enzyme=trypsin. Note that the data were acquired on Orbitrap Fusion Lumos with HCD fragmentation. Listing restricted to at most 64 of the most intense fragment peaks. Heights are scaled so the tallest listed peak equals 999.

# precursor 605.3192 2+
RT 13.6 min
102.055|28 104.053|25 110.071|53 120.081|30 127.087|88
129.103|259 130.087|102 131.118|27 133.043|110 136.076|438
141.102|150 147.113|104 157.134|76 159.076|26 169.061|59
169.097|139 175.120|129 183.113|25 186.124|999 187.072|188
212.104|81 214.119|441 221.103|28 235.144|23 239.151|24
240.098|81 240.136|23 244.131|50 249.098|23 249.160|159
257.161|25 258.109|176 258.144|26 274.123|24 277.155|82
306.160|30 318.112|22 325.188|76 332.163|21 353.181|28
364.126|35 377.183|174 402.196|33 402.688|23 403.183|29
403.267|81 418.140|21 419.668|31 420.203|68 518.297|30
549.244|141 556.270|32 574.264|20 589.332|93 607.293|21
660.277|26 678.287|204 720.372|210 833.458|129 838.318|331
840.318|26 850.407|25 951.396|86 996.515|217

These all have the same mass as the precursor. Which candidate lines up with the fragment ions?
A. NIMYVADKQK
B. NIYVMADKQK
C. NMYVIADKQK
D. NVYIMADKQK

NVYIMADKQK, listed as D. Matching b and y ions: 4 for A, 5 for B, 4 for C and 9 for D.

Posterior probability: 99%
What each peak is:
104.053: immonium M
129.103: y1-H2O
130.087: y1-NH3
136.076: immonium Y
147.113: y1
159.076: AD-CO internal
186.124: a2
187.072: AD internal
214.119: b2
244.131: DK internal
249.160: YI-CO internal
257.161: y2-H2O
258.144: y2-NH3
277.155: YI internal
318.112: MAD internal
377.183: b3
403.267: y3
518.297: y4
589.332: y5
720.372: y6
833.458: y7
996.515: y8